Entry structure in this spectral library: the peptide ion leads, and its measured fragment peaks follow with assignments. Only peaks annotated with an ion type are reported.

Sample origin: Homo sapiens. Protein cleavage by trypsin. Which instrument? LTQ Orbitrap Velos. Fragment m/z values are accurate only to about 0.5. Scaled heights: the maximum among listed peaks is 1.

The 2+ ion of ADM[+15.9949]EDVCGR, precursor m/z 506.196
[175.03:0.02] "y1"|[232.02:0.08] "y2"|[333.98:0.11] "b3"|[335.07:0.47] "y3"|[413.04:0.65] "y7++"|[434.14:0.22] "y4"|[445.12:0.04] "b4-H2O"|[462.95:0.13] "b4"|[470.43:0.19] "y8++"|[497.08:1.00] "precursor-H2O++"
[549.13:0.23] "y5"|[560.06:0.04] "b5-H2O"|[578.10:0.17] "b5"|[659.14:0.09] "b6-H2O"|[677.07:0.31] "b6"|[678.17:0.34] "y6"|[679.03:0.03] "y6 M+1"|[762.10:0.04] "b7-H2O"|[780.08:0.12] "b7"|[825.14:0.12] "y7"
[837.30:0.03] "b8"
Confidence in the match: confident, 99%

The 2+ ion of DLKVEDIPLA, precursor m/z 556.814
[210.98:0.06] "b2-H2O"|[229.06:0.01] "b2"|[300.12:0.61] "y3"|[357.14:0.03] "b3"|[413.21:0.04] "y4"|[414.14:0.01] "y4 M+1"|[455.67:0.07] "b8++"|[456.20:0.08] "b4"|[512.18:0.38] "b9++"|[528.24:0.04] "y5"
[529.19:0.01] "y5 M+1"|[547.88:0.12] "precursor-H2O++"|[585.26:0.08] "b5"|[586.22:0.02] "b5 M+1"|[700.25:0.05] "b6"|[701.18:0.02] "b6 M+1"|[756.27:0.05] "y7"|[757.29:0.02] "y7 M+1"|[813.31:1.00] "b7"|[814.27:0.41] "b7 M+1"
[884.41:0.04] "y8"|[885.33:0.03] "y8 M+1"
Confidence in the match: confident, 99%

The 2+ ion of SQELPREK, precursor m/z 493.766
[215.93:0.28] "b2"|[345.09:0.43] "b3"|[386.16:0.09] "y6++"|[441.13:0.10] "b4-NH3"|[450.10:0.12] "y7++"|[458.09:0.25] "b4"|[459.13:0.08] "b4 M+1"|[484.85:1.00] "precursor-H2O++"|[529.24:0.85] "y4"|[530.25:0.22] "y4 M+1"
[642.31:0.46] "y5"|[643.24:0.23] "y5 M+1"|[711.26:0.05] "b6"|[753.33:0.09] "y6-H2O"|[771.26:0.74] "y6"|[772.21:0.29] "y6 M+1"|[840.31:0.20] "b7"
Confidence in the match: confident, 99%